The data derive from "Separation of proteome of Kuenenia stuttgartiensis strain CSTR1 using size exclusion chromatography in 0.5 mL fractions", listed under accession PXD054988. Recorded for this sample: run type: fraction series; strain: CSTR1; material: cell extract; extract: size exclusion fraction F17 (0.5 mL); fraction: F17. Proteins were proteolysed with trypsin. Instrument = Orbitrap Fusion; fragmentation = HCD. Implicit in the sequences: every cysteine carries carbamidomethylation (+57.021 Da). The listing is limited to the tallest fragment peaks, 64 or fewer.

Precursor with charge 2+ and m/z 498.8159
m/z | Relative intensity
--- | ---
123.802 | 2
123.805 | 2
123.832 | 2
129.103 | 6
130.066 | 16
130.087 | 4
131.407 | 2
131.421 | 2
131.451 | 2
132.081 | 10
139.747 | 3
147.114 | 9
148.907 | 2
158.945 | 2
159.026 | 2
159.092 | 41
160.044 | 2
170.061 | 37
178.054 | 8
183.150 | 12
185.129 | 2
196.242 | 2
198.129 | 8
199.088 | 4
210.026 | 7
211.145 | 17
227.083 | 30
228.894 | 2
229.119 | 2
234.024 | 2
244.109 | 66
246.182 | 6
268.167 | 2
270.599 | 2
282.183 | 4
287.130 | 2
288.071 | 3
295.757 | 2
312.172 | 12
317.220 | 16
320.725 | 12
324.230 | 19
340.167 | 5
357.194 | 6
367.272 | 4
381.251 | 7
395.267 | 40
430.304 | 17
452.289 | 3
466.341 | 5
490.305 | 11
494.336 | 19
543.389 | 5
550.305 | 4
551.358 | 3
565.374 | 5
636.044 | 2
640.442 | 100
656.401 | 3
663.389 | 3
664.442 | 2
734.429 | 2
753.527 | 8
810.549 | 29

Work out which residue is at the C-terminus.
Lysine, written K.

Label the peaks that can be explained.
129.103 y1-H2O, 130.087 y1-NH3, 147.114 y1, 159.092 W immonium, 183.150 internal-IP-CO, 185.129 internal-IA, 211.145 internal-IP, 244.109 b2, 246.182 y2, 268.167 internal-GIP, 317.220 y3, 320.725 y6^2, 324.230 internal-IPI, 357.194 b3, 381.251 internal-GIPI, 395.267 internal-PIIA, 430.304 y4, 490.305 parent-NH3^2, 494.336 internal-PIIAV, 543.389 y5, 640.442 y6, 753.527 y7, 810.549 y8

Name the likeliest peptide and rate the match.
WGIPIIAVK (0.99)

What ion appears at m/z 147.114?
The ion y1 accounts for m/z 147.114: the last residue (K), charge 1+.

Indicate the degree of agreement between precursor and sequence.
m/z calculated: 498.8157. Resulting error: +0.5 ppm.

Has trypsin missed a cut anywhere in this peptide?
Zero.

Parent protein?
DUF3326 domain-containing protein (KsCSTR_15680, Q1Q1N7, Kuenenia stuttgartiensis), residues 287 to 295.